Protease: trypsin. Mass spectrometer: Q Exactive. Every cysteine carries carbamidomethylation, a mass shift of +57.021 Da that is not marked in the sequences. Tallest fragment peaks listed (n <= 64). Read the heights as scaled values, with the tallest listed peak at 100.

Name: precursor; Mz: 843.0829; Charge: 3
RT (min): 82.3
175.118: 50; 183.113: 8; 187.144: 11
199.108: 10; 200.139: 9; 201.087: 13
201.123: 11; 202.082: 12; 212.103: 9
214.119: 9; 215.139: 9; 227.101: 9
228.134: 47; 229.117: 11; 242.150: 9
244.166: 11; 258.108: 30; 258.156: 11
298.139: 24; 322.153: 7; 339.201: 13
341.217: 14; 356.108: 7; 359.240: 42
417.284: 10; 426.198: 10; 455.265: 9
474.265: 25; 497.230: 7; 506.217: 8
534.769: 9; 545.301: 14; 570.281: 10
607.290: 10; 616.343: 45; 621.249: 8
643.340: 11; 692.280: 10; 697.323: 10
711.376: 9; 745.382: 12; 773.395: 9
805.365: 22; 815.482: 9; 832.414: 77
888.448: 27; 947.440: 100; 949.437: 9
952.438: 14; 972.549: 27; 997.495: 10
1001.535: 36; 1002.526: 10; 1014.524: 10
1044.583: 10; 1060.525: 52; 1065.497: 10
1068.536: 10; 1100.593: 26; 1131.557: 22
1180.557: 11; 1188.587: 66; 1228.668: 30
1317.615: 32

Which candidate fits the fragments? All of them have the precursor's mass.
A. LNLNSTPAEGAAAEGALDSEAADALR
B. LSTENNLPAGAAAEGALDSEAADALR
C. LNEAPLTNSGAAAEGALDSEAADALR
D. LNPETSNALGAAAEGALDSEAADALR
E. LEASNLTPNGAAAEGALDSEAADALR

A, that is, LNLNSTPAEGAAAEGALDSEAADALR. Number of matched b and y ions: 18 for A, 15 for B, 15 for C, 15 for D and 14 for E.

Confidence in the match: 0.99
Fragment ions:
- y1, 175.118
- y3, 359.240
- y4, 474.265
- y5, 545.301
- y6, 616.343
- y7, 745.382
- y8, 832.414
- y9, 947.440
- y10, 1060.525
- y11, 1131.557
- y12, 1188.587
- y13, 1317.615
- b2, 228.134
- b3, 341.217
- b4, 455.265
- b6, 643.340
- b10, 997.495
- b11, 1068.536
- a2, 200.139
- int(TP), 199.108
- int(AE), 201.087
- int(LD-28), 201.123
- int(NS), 202.082
- int(AAA), 214.119
- int(LD), 229.117
- int(GAL), 242.150
- int(AEG), 258.108
- int(PAE), 298.139
- int(PAEGA), 426.198